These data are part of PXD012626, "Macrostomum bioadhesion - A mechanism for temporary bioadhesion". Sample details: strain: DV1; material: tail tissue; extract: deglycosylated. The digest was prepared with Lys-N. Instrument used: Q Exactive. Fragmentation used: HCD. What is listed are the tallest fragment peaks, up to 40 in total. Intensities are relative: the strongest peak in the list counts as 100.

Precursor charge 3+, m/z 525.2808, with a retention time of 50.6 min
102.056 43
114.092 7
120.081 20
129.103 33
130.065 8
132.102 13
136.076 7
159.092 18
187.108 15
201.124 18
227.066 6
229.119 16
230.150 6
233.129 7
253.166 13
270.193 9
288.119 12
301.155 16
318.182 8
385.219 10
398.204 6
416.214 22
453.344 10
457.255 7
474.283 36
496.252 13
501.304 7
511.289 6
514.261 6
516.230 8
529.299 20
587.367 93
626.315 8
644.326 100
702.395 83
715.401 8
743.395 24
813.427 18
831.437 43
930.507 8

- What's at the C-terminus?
  That is leucine or isoleucine (L/I).

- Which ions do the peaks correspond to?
  102.056 E immonium
114.092 y(1)-H2O
132.102 y(1)
159.092 W immonium
201.124 int ID-CO
229.119 int ID
230.150 b(2)
270.193 int LR
288.119 int TGE
318.182 y(2)
385.219 int DLR
398.204 b(4)-H2O
416.214 b(4)
457.255 y(3)-NH3
474.283 y(3)
501.304 a(5)
511.289 b(5)-H2O
514.261 y(8)-H2O^2
529.299 b(5)
587.367 y(4)
626.315 b(6)-H2O
644.326 b(6)
702.395 y(5)
715.401 a(7)
743.395 b(7)
813.427 y(6)-H2O
831.437 y(6)
930.507 y(7)

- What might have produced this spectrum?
  KTGEIDVEDLRWL - 99%

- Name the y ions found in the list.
  y1, y2, y3, y4, y5, y6 and y7.

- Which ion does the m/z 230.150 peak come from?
  The m/z 230.150 peak is b(2), meaning the first 2 residues (KT), charge 1+.

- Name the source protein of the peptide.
  EF-hand domain-containing protein (BOX15_Mlig012703g3, A0A267H0I8), residues 136 to 148 (other genes whose proteins hold it: 2).

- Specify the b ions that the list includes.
  b2, b4, b5, b6 and b7.